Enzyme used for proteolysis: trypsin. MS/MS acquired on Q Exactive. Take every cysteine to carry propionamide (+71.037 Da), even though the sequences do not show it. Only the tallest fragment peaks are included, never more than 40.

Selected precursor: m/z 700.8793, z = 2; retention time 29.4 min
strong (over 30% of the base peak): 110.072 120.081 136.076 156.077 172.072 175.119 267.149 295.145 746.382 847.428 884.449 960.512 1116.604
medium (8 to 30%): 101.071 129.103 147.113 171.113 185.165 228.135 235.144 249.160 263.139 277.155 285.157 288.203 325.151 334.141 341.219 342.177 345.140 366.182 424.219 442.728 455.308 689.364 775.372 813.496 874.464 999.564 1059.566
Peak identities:
mz,ion
175.119,y1
288.203,y2
689.364,y6
746.382,y7
847.428,y8
424.219,y8^2
960.512,y9
1116.604,y11
172.072,b2
285.157,b3
342.177,b4
325.151,b4-17
171.113,internal-IG
228.135,internal-NI
101.071,Imm-Q
Best hit: GNIGVLTGSQGEIR
Match confidence: 99%
Chemical formula: C58H101N19O21; Calculated monoisotopic mass: 1399.7419 Da; Error: +1.5 ppm; Share of listed intensity explained: 42%; Backbone bonds with an ion: 9 of 13; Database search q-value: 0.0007; Precursor neutral mass: 1399.744 Da; Cleavage: one end was not made by the enzyme; Order not shown by the fragments: G1-N2, S9-E12